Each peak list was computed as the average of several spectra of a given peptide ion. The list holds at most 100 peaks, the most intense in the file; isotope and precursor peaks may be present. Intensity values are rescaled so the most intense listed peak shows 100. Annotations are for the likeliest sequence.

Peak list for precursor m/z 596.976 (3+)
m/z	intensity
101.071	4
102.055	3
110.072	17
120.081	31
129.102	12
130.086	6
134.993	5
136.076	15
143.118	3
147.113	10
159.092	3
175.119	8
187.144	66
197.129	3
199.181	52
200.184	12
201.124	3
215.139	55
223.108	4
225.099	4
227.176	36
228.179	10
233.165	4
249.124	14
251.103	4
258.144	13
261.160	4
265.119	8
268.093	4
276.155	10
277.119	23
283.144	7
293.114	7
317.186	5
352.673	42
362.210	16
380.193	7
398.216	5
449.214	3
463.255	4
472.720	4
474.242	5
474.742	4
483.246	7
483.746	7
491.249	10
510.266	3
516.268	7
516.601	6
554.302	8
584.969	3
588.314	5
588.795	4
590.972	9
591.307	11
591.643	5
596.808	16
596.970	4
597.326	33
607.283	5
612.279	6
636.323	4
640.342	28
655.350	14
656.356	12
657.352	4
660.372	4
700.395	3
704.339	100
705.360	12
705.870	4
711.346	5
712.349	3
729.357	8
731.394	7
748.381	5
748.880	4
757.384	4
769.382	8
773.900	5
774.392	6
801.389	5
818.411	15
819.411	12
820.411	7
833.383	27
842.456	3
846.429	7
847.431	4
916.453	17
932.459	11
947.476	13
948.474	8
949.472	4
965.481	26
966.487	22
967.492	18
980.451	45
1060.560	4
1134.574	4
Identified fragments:
147.11 y(1) +K
276.16 y(2) +E
660.37 y(5) +IRD
731.39 y(6) +A
846.43 y(7) +D
947.48 y(8) +T
474.24 y(8)^2
1060.56 y(9) +I
705.36 y(12)^2 +SYV
773.90 y(13)^2 +H
516.27 y(13)^3
380.19 b(3) +ELH
729.36 b(6) +SYV
842.46 b(7) +I
757.38 b(13)^2
129.10 y(1)-H2O
130.09 y(1)-NH3
258.14 y(2)-H2O
449.21 b(4)-H2O
612.28 b(5)-H2O
711.35 b(6)-H2O
748.38 b(13)-H2O^2
102.06 a(1)
215.14 a(2)
590.97 prec-H2O^3
591.31 prec-NH3^3
596.97 prec^3
463.26 int SYVI
110.07 immonium H
136.08 immonium Y
474.74 y(8)^2 13C
516.60 y(13)^3 13C
591.64 prec-NH3^3 13C
705.87 y(12)^2 13C
712.35 b(6)-H2O 13C
748.88 b(13)-H2O^2 13C
774.39 y(13)^2 13C
847.43 y(7) 13C
948.47 y(8) 13C
949.47 y(8) 13C2
Peptide matches:
  ELHSYVITDAIRDEK	99%
PTMs: none
Molecular formula: C78H125N21O27
Matched intensity: 27%
Residues the ladder does not order: E1-L2, S4-V6, I11-D13

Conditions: Material from Escherichia coli was analysed. Peptide fragmentation: HCD.